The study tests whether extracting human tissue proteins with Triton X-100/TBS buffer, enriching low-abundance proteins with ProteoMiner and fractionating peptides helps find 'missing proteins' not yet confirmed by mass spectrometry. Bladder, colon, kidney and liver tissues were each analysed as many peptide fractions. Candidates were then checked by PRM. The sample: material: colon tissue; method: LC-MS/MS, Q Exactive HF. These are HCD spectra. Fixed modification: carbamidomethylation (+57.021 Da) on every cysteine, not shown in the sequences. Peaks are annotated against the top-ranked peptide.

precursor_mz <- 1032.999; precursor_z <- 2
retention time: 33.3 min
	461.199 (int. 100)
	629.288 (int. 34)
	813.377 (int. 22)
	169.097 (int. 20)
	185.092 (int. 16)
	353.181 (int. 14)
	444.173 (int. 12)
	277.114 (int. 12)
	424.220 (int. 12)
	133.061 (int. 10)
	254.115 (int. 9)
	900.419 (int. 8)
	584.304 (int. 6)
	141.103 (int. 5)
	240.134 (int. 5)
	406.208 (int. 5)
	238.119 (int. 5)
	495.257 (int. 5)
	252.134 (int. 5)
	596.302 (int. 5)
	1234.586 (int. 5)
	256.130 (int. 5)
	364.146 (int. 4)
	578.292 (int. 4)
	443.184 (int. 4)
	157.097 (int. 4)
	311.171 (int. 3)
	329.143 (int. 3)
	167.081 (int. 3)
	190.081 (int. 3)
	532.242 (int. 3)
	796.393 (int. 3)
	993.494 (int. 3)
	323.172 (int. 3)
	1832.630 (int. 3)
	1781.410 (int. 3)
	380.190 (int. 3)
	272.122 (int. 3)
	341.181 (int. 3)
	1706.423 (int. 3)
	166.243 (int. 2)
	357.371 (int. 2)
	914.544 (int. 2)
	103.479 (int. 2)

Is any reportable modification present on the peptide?
No, there is none to report.

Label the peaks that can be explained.
133.06: y1 | 190.08: y2 | 277.11: y3 | 364.15: y4 | 461.20: y5 | 532.24: y6 | 629.29: y7 | 813.38: y9 | 341.18: b4 | 596.30: b7 | 993.49: b12 | 443.18: y5-H2O | 444.17: y5-NH3 | 252.13: b3-H2O | 323.17: b4-H2O | 578.29: b7-H2O | 141.10: internal-PA-CO | 157.10: internal-PS-CO | 167.08: internal-PS-H2O | 169.10: internal-PA | 185.09: internal-PS | 238.12: internal-APS-H2O | 240.13: internal-APA | 254.12: internal-SPS-H2O | 256.13: internal-APS | 272.12: internal-SPS | 311.17: internal-APAA | 329.14: internal-PSSG | 353.18: internal-PAPS | 424.22: internal-PAPSA | 495.26: internal-PSAPAA

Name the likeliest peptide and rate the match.
ATPAPSAPAAASATSPSPAPSSGN (99%)

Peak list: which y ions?
y1, y2, y3, y4, y5, y6, y7 and y9.

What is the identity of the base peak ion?
The peak at m/z 461.199 belongs to y5, i.e. the last 5 residues (PSSGN), charge 1+.

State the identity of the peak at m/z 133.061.
That's y1 at m/z 133.061, in other words the last residue (N), charge 1+.

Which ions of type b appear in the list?
b4, b7 and b12.